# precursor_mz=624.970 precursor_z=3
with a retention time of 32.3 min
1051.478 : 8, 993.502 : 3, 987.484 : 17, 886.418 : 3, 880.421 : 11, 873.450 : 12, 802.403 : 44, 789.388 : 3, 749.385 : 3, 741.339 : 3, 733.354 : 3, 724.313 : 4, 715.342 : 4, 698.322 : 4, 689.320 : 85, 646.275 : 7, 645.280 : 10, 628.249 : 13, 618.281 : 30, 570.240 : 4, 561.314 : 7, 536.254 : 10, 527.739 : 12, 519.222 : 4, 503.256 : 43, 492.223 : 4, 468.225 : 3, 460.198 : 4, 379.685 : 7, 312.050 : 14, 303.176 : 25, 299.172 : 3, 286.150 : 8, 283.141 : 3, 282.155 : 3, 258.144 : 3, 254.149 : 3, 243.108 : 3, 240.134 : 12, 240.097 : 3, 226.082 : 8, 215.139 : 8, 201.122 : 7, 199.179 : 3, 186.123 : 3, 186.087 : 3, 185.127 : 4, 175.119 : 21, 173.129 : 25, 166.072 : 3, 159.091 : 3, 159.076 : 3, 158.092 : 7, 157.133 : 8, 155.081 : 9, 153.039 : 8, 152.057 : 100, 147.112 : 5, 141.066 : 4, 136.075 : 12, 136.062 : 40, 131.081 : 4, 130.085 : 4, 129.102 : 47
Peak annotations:
y1 175.119
y2 303.176
y4 503.256
y5 618.281
y6 689.320
y7 802.403
y8 873.450
y9 987.484
b3 460.198
b5 645.280
b6^2 379.685
b7 886.418
b9^2 536.254
y1-NH3 158.092
y2-NH3 286.150
b2-H2O 282.155
b2-NH3 283.141
b5-NH3 628.249
b6-NH3 741.339
b8-NH3^2 492.223
b9-NH3^2 527.739
int AI-CO 157.133
int AI 185.127
int AN 186.087
int QN 243.108
int ANL 299.172
Peptide: [+43.0058]-KQC[+57.0215]ANLQNAIADAEQR
Chance of being right: 0.99
Other contenders: none
Molecular formula: C74H125N27O28S; Theoretical neutral mass: 1871.8908 Da; Protein: Keratin, type II cytoskeletal 5 (KRT5, P13647); Neutral mass: 1871.888 Da; Order taken from the database: K1-C3, A4-N5, A13-E14

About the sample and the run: The sample under study is from Homo sapiens. Sample details: material: lung tissue; clinical group: lung squamous cell carcinoma tumor; method: label-free LC-MS/MS, Q Exactive, basic reversed-phase fractionation; fraction: bRPLC fraction 05. Enzyme used for proteolysis: trypsin. How were the ions fragmented? By HCD.